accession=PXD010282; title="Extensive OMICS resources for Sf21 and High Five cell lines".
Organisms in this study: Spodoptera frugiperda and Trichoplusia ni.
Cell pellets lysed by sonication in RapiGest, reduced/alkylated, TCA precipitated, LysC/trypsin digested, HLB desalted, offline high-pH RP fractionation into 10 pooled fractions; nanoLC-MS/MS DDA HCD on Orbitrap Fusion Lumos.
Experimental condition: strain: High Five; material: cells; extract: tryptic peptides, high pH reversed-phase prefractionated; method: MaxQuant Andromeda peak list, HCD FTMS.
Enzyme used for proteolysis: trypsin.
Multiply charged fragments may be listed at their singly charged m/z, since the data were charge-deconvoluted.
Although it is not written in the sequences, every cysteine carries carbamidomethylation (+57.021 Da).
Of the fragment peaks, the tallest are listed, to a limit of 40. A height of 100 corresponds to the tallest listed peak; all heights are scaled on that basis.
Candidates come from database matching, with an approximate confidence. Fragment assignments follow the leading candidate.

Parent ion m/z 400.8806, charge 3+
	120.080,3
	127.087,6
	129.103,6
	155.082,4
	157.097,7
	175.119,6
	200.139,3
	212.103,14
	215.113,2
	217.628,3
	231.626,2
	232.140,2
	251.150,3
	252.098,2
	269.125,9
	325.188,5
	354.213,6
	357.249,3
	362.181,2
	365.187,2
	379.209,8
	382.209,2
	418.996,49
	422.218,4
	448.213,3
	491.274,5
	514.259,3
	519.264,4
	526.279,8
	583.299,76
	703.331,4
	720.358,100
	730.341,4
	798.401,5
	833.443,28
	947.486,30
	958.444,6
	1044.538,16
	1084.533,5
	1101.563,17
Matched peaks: 720.358 -> y6; 583.299 -> y5; 947.486 -> y8; 833.443 -> y7; 1101.563 -> y10; 1044.538 -> y9; 212.103 -> internal-PN; 269.125 -> internal-GPN; 526.279 -> y4; 379.209 -> y3; 157.097 -> b2; 175.119 -> y1; 127.087 -> internal-GP-CO; 129.103 -> a2; 325.188 -> internal-PNL; 1084.533 -> y10-NH3; 703.331 -> y6-NH3; 155.082 -> internal-GP; 519.264 -> internal-PNLHG; 422.218 -> internal-NLHG; 251.150 -> internal-LH; 120.080 -> imm(F); 514.259 -> y9-NH3(2+); 382.209 -> internal-GPNL; 232.140 -> y2; 215.113 -> y2-NH3; 362.181 -> y3-NH3
Suggested sequence: VGPNLHGFFGR
Confidence: near certain
Also possible: -
Modified residues: none
Chemical formula: C56H81N17O13
Mass error: -0.0 ppm
Matched intensity: 80%
Neutral mass: 1199.620 Da
Order not fixed by the main ion series: none